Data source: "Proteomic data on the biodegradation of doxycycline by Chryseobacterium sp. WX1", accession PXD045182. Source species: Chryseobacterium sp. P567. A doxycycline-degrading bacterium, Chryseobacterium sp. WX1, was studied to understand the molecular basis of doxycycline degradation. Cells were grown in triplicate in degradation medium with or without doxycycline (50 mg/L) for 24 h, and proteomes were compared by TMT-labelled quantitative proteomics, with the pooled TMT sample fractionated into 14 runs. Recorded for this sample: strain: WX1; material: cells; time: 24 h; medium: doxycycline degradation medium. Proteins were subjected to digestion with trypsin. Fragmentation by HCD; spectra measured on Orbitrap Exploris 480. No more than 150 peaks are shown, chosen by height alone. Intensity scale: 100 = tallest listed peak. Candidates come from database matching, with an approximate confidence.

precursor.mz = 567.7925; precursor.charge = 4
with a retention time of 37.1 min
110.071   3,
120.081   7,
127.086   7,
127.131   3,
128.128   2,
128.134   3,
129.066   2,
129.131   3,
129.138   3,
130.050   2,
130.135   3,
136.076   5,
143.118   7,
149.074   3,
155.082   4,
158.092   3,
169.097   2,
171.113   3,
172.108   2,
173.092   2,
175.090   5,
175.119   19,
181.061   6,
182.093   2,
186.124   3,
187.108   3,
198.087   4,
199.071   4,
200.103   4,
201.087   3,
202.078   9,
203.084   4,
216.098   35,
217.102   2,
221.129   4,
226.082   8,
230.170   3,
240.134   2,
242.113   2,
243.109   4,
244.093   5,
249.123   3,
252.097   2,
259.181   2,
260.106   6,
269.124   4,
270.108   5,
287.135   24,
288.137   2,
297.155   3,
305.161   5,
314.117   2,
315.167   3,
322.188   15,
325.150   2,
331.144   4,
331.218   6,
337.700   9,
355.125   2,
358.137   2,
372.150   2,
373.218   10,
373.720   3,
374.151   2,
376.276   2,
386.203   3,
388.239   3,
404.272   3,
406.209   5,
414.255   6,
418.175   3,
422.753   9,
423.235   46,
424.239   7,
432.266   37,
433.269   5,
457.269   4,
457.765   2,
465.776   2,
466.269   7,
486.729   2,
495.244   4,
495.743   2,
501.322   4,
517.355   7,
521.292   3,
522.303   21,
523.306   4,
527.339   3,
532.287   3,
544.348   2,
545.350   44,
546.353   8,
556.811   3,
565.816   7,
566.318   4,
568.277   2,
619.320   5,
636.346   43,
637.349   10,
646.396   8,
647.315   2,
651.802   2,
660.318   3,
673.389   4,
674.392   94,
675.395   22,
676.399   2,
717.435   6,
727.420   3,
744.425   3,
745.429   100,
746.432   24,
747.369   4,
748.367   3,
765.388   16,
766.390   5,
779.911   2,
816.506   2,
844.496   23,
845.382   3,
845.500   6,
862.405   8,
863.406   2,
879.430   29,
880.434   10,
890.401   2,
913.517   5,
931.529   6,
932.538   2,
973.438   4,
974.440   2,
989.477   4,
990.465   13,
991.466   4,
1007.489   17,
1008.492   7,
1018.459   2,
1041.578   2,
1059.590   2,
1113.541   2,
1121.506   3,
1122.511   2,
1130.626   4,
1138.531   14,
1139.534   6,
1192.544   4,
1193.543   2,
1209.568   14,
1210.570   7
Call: (+229.16)-TTIEAVSQAMQNENVTFR
Assignment confidence: 99%
Modifications: a TMT 6/10/11-plex tag on the N-terminus; Elemental formula: C93[13C]4H159N26[15N]O33S; Mass error: -0.4 ppm; Share of listed intensity explained: 84%; Bond coverage: 17 of 17; Protein match: PKD domain-containing protein (EU348_11675, A0A411DN53); Precursor neutral mass: 2267.141 Da; Order taken from the database: none
Fragment ions: 120.081 immonium F | 127.131 tag reporter | 128.128 tag reporter | 128.134 tag reporter | 129.131 tag reporter | 129.138 tag reporter | 130.135 tag reporter | 143.118 internal AV-CO | 158.092 y1-NH3 | 169.097 internal VS-H2O | 171.113 internal AV | 172.108 internal QA-CO | 173.092 internal EA-CO | 175.090 internal AM-CO | 175.119 y1 | 187.108 internal VS | 198.087 internal SQ-H2O | 200.103 internal QA | 201.087 internal EA | 203.084 internal AM | 216.098 internal SQ | 217.102 internal SQ iso1 | 221.129 internal TF-CO | 226.082 internal NE-H2O | 230.170 intact tag | 243.109 internal QN | 244.093 internal NE | 249.123 internal TF | 260.106 internal MQ | 269.124 internal SQA-H2O | 287.135 internal SQA | 288.137 internal SQA iso1 | 297.155 internal VSQ-H2O | 305.161 y2-NH3 | 315.167 internal VSQ | 322.188 y2 | 331.144 internal QAM | 331.218 b1 | 358.137 internal NEN | 372.150 internal QNE | 374.151 internal MQN | 386.203 internal AVSQ | 404.272 a2 | 406.209 y3-NH3 | 414.255 b2-H2O | 418.175 internal SQAM | 423.235 y3 | 424.239 y3 iso1 | 432.266 b2 | 433.269 b2 iso1 | 495.244 y8-H2O++ | 495.743 y8-H2O++ iso1 | 517.355 a3 | 522.303 y4 | 523.306 y4 iso1 | 527.339 b3-H2O | 545.350 b3 | 546.353 b3 iso1 | 619.320 y5-NH3 | 636.346 y5 | 637.349 y5 iso1 | 646.396 a4 | 674.392 b4 | 675.395 b4 iso1 | 676.399 b4 iso2 | 717.435 a5 | 727.420 b5-H2O | 745.429 b5 | 746.432 b5 iso1 | 765.388 y6 | 766.390 y6 iso1 | 816.506 a6 | 844.496 b6 | 845.500 b6 iso1 | 862.405 y15++ | 879.430 y7 | 880.434 y7 iso1 | 913.517 b7-H2O | 931.529 b7 | 932.538 b7 iso1 | 989.477 y8-H2O | 990.465 y8-NH3 | 991.466 y8-NH3 iso1 | 1007.489 y8 | 1008.492 y8 iso1 | 1041.578 b8-H2O | 1059.590 b8 | 1121.506 y9-NH3 | 1122.511 y9-NH3 iso1 | 1130.626 b9 | 1138.531 y9 | 1139.534 y9 iso1 | 1192.544 y10-NH3 | 1193.543 y10-NH3 iso1 | 1209.568 y10 | 1210.570 y10 iso1